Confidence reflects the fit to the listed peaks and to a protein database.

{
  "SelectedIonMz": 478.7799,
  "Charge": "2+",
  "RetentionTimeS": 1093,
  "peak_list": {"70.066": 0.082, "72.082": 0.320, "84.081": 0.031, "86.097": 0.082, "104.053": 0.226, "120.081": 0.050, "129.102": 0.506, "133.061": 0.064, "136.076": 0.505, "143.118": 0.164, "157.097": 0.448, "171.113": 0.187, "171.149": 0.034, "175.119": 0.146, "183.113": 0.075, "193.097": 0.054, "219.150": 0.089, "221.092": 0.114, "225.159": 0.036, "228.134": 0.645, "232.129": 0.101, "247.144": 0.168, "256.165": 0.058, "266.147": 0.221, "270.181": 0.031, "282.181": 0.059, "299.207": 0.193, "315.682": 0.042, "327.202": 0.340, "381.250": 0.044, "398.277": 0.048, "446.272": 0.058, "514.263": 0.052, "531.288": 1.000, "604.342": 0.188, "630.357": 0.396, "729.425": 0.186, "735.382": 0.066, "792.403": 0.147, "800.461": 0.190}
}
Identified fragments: 70.066 imm(P) | 72.082 imm(V) | 129.102 a_2 | 143.118 VA-CO internal | 157.097 b_2 | 171.113 VA internal | 175.119 y_1 | 228.134 b_3 | 266.147 y_5²⁺ | 270.181 VAV internal | 299.207 a_4 | 315.682 y_6²⁺ | 327.202 b_4 | 514.263 y_5-NH3 | 531.288 y_5 | 630.357 y_6 | 729.425 y_7 | 800.461 y_8
Top hit: GVAVVPSATR - very strong
Precursor error: +0.2 ppm | Backbone bonds with an ion: 5 of 9 | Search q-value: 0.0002 | Protein's organism: Myxococcus xanthus
Likely interfering peptide: YGMGTAISR/2 at m/z 478.24, with 221.092 b_2 | 446.272 y_4 | 604.342 y_6 | 735.382 y_7 | 792.403 y_8

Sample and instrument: Taxon: Myxococcus xanthus DK 1622. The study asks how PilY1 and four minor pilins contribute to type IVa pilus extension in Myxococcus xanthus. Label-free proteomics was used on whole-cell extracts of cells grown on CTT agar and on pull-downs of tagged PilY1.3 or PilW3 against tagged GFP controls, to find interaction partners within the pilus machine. Sample conditions: strain: DK1622 derivative. Peptides were generated by digestion with trypsin. Acquisition was done on Q Exactive.